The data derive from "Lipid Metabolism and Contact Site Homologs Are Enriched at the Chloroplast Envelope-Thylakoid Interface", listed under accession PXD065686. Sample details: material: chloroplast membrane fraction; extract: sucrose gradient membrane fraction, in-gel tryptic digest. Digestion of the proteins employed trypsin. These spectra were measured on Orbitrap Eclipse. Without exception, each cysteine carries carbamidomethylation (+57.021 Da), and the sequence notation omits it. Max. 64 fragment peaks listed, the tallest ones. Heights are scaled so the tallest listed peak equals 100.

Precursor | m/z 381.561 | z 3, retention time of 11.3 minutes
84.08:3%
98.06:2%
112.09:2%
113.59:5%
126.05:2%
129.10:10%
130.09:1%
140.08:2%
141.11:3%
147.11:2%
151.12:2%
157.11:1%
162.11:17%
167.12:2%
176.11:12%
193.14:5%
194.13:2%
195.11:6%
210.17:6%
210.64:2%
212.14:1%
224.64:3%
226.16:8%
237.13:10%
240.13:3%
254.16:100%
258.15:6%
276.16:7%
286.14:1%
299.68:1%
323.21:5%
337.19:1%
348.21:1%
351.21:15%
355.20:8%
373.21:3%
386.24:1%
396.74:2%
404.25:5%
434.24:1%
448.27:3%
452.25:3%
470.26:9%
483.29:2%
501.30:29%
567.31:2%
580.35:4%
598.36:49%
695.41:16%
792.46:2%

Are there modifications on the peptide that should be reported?
No, nothing to report.

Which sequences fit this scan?
RPPPPPPKEK - 99%

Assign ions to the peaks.
84.08 = immonium K-NH3; 112.09 = immonium R-NH3; 129.10 = y1-H2O; 130.09 = y1-NH3; 147.11 = y1; 167.12 = int. PP-CO; 176.11 = b3++; 195.11 = int. PP; 224.64 = b4++; 226.16 = int. PK; 237.13 = b2-NH3; 254.16 = b2; 258.15 = y2-H2O; 276.16 = y2; 299.68 = y5++; 323.21 = int. PPK; 337.19 = int. PKE-H2O; 348.21 = y6++; 351.21 = b3; 355.20 = int. PKE; 386.24 = y3-H2O; 396.74 = y7++; 404.25 = y3; 448.27 = b4; 452.25 = int. PPKE; 483.29 = y4-H2O; 501.30 = y4; 580.35 = y5-H2O; 598.36 = y5; 695.41 = y6; 792.46 = y7

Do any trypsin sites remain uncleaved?
missed=1; after K8.

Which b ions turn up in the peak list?
b2, b3 and b4.

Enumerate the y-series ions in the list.
y1, y2, y3, y4, y5, y6 and y7.

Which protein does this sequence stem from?
Uncharacterized protein (KIW84_073092, A0A9D4ZWU9, Pisum sativum), residues 96 to 105.